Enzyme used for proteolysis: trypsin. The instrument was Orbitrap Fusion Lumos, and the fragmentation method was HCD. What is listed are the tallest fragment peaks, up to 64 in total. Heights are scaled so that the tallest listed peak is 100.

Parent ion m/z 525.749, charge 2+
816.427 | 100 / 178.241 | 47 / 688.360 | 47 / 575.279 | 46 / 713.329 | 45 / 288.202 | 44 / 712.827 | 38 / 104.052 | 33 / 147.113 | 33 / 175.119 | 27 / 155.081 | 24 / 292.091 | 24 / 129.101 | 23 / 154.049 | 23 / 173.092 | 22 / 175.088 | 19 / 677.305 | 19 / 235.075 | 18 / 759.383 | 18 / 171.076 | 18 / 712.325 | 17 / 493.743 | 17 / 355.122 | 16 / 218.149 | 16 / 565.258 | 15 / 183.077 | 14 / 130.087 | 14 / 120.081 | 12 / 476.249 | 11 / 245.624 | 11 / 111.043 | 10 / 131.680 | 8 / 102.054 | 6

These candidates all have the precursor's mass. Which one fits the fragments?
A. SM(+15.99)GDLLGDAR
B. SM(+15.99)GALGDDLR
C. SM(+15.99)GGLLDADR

Choice B (SM(+15.99)GALGDDLR). Ion matches (b and y): 4 for A, 7 for B and 5 for C.

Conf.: 99%
Ion assignments: 104.052 immonium M, 171.076 b_2-CH4SO, 175.119 y_1, 235.075 b_2, 288.202 y_2, 292.091 b_3, 575.279 y_5, 688.360 y_6, 816.427 y_8